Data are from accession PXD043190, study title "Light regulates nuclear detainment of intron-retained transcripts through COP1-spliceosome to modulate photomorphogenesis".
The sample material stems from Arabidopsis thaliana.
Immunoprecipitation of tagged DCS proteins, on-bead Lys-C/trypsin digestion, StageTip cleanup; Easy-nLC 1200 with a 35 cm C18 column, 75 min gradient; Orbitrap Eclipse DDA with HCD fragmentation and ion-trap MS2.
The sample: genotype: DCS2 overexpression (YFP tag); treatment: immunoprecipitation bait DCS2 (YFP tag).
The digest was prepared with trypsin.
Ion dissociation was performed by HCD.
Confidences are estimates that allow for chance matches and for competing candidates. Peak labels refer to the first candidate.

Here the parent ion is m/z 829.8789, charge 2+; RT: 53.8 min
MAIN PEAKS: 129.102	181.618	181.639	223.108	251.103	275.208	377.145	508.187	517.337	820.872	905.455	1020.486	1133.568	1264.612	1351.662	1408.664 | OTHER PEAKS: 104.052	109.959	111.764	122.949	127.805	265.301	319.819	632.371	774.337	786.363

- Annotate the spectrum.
  y2 +KK 275.208; y4 +EL 517.337; y5 +D 632.371; y8 +GES 905.455; y9 +D 1020.486; y10 +L 1133.568; y11 +M 1264.612; y13 +GS 1408.664; y14²⁺ +Y 786.363; b2 +SY 251.103; y1-H2O 129.102; b4-H2O 377.145; b5-H2O 508.187; a2 223.108; parent-H2O²⁺ 820.872; imm(M) 104.052

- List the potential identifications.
  SYGSMLDGESDELKK
Confidence in the match: confident, 99%